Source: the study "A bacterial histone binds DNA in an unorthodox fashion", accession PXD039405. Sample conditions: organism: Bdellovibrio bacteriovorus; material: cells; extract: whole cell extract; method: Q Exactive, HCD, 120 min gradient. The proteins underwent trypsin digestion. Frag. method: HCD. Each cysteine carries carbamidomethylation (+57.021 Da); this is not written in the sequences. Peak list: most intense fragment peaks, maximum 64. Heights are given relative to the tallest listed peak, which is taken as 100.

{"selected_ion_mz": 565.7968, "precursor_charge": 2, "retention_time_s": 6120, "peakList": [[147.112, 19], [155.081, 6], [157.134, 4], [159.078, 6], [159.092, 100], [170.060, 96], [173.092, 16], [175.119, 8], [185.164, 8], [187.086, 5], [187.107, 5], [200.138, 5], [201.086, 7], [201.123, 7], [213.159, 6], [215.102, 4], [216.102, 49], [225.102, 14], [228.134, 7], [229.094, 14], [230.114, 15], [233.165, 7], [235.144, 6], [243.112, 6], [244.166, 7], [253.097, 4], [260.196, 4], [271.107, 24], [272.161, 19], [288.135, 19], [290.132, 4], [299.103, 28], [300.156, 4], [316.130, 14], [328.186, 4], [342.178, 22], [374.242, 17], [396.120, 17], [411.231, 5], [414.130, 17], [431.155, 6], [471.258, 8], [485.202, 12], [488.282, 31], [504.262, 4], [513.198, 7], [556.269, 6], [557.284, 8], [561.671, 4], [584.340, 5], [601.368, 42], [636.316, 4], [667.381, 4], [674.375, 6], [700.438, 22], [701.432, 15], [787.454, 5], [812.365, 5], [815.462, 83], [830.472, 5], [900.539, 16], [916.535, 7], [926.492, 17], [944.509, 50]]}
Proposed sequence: WEDVLNNIK, 0.85; else WEDVINNIK, 0.10
These differ only by I and L, which have the same mass.
Modified residues: none | Formula: C51H79N13O16 | Matched intensity: 52% | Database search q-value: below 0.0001 | Order taken from the database: none
Annotated peaks (top candidate): 147.112 -> y1, 159.092 -> Imm-W, 185.164 -> VL-CO internal, 187.107 -> DV-CO internal, 200.138 -> LN-CO internal, 213.159 -> VL internal, 215.102 -> DV internal, 228.134 -> LN internal, 229.094 -> NN internal, 260.196 -> y2, 288.135 -> a2, 316.130 -> b2, 328.186 -> DVL internal, 342.178 -> LNN internal, 374.242 -> y3, 431.155 -> b3, 471.258 -> y4-NH3, 488.282 -> y4, 557.284 -> precursor-NH3(2+), 584.340 -> y5-NH3, 601.368 -> y5, 700.438 -> y6, 815.462 -> y7, 926.492 -> y8-H2O, 944.509 -> y8